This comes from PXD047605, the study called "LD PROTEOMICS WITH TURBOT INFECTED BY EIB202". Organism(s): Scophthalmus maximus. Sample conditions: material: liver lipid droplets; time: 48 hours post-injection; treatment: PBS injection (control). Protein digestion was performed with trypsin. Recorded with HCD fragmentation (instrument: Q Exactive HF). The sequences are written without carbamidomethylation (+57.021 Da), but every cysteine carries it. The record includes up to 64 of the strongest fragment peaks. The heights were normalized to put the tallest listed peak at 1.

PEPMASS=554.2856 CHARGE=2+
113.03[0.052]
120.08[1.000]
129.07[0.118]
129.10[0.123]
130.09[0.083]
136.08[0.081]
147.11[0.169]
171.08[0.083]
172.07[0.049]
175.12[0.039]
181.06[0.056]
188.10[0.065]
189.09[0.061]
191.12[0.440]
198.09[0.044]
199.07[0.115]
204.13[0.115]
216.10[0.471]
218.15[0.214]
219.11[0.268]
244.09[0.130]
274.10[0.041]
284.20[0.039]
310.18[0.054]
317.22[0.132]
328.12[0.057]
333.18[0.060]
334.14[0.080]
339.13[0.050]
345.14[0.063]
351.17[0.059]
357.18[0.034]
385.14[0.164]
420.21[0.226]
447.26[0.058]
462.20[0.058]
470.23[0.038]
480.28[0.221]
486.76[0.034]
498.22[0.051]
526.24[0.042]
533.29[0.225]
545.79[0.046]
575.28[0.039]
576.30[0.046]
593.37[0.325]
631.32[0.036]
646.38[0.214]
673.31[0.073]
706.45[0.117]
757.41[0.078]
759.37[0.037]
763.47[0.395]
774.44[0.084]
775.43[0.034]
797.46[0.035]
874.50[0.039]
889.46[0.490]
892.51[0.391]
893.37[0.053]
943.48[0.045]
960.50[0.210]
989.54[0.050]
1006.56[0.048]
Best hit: FADQLLSEGK
Match confidence: 99%
Formula: C49H78N12O17; Matched intensity: 49%; Bonds covered: 9 of 9; Neutral mass: 1106.557 Da; Order not shown by the fragments: none
Fragment matches:
147.11 y1
204.13 y2
333.18 y3
420.21 y4
533.29 y5
646.38 y6
774.44 y7
889.46 y8
960.50 y9
219.11 b2
334.14 b3
462.20 b4
575.28 b5
129.10 y1-H2O
130.09 y1-NH3
757.41 y7-NH3
943.48 y9-NH3
191.12 a2
244.09 internal DQ
274.10 internal SEG
120.08 imm. F
Likely also present: TNEGLLYVAK, charge 2, m/z 554.31; its peaks: b2 216.10, y2 218.15, y3 317.22, b3 345.14, y4 480.28, y5 593.37, y6 706.45, y7 763.47, y8 892.51, y9 1006.56